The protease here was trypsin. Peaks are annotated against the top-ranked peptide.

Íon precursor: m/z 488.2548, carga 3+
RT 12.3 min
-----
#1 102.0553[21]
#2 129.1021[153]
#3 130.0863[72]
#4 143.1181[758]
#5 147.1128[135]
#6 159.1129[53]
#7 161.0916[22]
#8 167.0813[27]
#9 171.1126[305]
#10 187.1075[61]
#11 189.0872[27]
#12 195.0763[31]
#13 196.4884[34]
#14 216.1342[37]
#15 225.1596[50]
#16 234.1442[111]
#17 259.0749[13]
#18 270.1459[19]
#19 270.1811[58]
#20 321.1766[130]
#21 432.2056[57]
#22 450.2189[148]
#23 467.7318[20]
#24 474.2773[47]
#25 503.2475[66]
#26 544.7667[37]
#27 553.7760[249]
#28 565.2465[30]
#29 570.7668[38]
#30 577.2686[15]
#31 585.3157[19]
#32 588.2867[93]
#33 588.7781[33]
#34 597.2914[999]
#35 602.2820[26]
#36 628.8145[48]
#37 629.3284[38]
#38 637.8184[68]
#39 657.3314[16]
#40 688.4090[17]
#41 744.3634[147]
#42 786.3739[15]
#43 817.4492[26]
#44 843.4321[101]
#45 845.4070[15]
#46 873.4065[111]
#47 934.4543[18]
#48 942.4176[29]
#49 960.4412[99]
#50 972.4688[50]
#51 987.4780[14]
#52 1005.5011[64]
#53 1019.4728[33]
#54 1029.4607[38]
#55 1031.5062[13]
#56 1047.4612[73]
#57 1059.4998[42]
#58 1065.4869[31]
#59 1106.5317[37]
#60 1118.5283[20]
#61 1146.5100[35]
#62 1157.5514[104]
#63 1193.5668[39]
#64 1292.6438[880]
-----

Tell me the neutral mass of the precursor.
1461.743 Da, which is the difference m/z − 1.00728 multiplied by 3.

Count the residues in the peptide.
The peptide has 14 residues.

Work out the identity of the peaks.
147.1128 -> y1 +K | 234.1442 -> y2 +S | 321.1766 -> y3 +S | 161.0916 -> y3(2+) | 450.2189 -> y4 +E | 565.2465 -> y5 +D | 934.4543 -> y8 +NRV | 467.7318 -> y8(2+) | 1005.5011 -> y9 +A | 503.2475 -> y9(2+) | 1106.5317 -> y10 +T | 553.7760 -> y10(2+) | 1193.5668 -> y11 +S | 597.2914 -> y11(2+) | 1292.6438 -> y12 +V | 171.1126 -> b2 +GL | 270.1811 -> b3 +V | 129.1021 -> y1-H2O | 130.0863 -> y1-NH3 | 216.1342 -> y2-H2O | 432.2056 -> y4-H2O | 987.4780 -> y9-H2O | 544.7667 -> y10-H2O(2+) | 588.2867 -> y11-H2O(2+) | 588.7781 -> y11-NH3(2+) | 637.8184 -> y12-H2O(2+) | 143.1181 -> a2 | 159.1129 -> internal-VS-CO | 187.1075 -> internal-VS | 189.0872 -> internal-ST | 102.0553 -> immonium E

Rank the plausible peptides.
* GLVSTANRVDESSK: 99%

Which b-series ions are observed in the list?
b2 and b3.